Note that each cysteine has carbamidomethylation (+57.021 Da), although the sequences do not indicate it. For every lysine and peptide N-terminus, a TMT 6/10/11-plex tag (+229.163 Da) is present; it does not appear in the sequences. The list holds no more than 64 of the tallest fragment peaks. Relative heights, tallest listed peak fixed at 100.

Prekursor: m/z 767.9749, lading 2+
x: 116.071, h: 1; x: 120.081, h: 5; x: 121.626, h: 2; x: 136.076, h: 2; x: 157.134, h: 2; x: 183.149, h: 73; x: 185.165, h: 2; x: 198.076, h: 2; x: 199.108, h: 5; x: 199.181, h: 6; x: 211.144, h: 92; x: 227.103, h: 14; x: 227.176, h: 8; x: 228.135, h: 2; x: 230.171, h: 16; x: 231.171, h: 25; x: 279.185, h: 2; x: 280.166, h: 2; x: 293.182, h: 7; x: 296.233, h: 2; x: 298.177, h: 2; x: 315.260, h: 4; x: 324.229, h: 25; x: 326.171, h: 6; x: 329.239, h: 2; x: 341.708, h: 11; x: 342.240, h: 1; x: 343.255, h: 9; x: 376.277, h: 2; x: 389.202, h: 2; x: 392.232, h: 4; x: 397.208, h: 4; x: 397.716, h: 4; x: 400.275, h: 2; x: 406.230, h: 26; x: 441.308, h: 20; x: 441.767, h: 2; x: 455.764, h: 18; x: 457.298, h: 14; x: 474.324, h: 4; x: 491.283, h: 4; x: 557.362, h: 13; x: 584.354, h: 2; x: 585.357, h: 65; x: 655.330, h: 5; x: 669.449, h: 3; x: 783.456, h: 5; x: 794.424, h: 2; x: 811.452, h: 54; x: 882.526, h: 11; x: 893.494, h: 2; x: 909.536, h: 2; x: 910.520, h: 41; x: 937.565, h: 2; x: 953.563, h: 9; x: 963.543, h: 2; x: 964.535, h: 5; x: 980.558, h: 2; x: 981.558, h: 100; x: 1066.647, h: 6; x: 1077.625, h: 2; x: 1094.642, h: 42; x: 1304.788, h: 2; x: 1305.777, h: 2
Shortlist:
1. LNQPEVAIPLLV (confidence 99%)
Modifications: only the fixed ones
Formula: C69[13C]4H124N15[15N]O19
Calculated monoisotopic mass: 1533.9333 Da
Mass error: +1.3 ppm
Matched intensity: 84%
Bonds covered: 8 of 11
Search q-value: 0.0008
Neutral mass: 1533.935 Da
Order not shown by the fragments: P4-E5, P9-L10, L11-V12
Fragment assignments: 183.149 -> internal-IP-CO, 199.108 -> internal-PE-CO, 199.181 -> internal-LL-CO, 211.144 -> internal-IP, 227.103 -> internal-PE, 227.176 -> internal-LL, 230.171 -> cleaved tag, 231.171 -> y2+, 315.260 -> a1+, 324.229 -> internal-IPL, 326.171 -> internal-PEV, 343.255 -> b1+, 397.208 -> internal-PEVA, 441.308 -> y4+, 457.298 -> b2+, 557.362 -> a3+, 585.357 -> b3+, 783.456 -> a5+, 794.424 -> b5-NH3+, 811.452 -> b5+, 882.526 -> a6+, 893.494 -> b6-NH3+, 910.520 -> b6+, 953.563 -> a7+, 963.543 -> b7-H2O+, 964.535 -> b7-NH3+, 981.558 -> b7+, 1066.647 -> a8+, 1077.625 -> b8-NH3+, 1094.642 -> b8+, 1304.788 -> b10+, 1305.777 -> b10+ isotope

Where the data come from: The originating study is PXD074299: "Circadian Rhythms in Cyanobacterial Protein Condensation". The origin of the sample is Synechococcus elongatus PCC 7942 = FACHB-805. The sample: strain: PCC 7942; time: dusk; extract: insoluble pellet fraction. Digested with trypsin. Fragmentation by HCD; spectra measured on Orbitrap Fusion Lumos.